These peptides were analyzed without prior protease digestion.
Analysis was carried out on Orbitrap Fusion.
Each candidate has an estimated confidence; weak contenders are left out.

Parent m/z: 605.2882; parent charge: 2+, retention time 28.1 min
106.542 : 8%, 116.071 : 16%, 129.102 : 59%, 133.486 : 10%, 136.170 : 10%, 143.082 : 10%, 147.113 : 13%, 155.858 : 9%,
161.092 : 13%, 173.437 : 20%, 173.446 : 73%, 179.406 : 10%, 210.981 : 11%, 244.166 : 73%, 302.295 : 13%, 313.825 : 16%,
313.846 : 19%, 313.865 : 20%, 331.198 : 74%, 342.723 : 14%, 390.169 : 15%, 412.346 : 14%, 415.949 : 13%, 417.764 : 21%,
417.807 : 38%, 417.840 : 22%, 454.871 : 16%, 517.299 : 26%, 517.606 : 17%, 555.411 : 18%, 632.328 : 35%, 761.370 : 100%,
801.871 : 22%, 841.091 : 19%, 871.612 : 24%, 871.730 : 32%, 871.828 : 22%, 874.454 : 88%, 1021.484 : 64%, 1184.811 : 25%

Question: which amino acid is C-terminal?
Lysine, written K.

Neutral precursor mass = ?
The calculation (m/z − 1.00728) × 2 returns 1208.562 Da.

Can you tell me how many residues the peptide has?
It contains 11 residues.

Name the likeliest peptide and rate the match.
STM(+15.99)LEDSVSPK (prob. 99%)

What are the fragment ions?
{"129.102": "y1-H2O", "147.113": "y1", "161.092": "a2", "244.166": "y2", "331.198": "y3", "390.169": "int M(+15.99)LE", "517.299": "y5", "632.328": "y6", "761.370": "y7", "874.454": "y8", "1021.484": "y9"}